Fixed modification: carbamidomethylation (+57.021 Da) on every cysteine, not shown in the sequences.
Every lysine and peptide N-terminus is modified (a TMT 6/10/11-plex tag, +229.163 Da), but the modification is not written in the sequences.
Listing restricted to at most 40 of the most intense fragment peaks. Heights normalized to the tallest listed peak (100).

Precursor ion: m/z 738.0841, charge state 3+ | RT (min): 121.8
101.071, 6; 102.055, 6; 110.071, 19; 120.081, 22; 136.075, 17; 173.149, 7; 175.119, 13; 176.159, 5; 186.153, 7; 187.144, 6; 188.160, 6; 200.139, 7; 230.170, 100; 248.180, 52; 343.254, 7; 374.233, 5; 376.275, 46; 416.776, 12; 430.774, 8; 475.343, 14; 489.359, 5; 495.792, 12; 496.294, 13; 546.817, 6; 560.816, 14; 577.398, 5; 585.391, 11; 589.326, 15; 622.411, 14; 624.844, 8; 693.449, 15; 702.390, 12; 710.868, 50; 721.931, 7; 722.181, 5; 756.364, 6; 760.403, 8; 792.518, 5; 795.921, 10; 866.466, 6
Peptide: KCLMEGAGDVAFVK
Estimated confidence: secure
Calculated monoisotopic mass: 2211.2364 Da
Intensity explained: 61%
Bond coverage: 11 of 13
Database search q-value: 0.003
Source protein: Serotransferrin (TF, Q29443)
Position in protein: 216-229
Peak labels:
376.28	y1
475.34	y2
622.41	y3
693.45	y4
792.52	y5
546.82	y9(2+)
374.23	b2(2+)
430.77	b3(2+)
496.29	b4(2+)
560.82	b5(2+)
589.33	b6(2+)
624.84	b7(2+)
710.87	b9(2+)
760.40	b10(2+)
795.92	b11(2+)
102.06	imm. E
120.08	imm. F
230.17	tag ion

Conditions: This sample is of Mus musculus origin. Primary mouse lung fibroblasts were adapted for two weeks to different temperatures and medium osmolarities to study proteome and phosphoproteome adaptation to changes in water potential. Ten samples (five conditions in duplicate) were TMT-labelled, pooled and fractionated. The protease used was trypsin. Instrument: Q Exactive (fragmentation by HCD).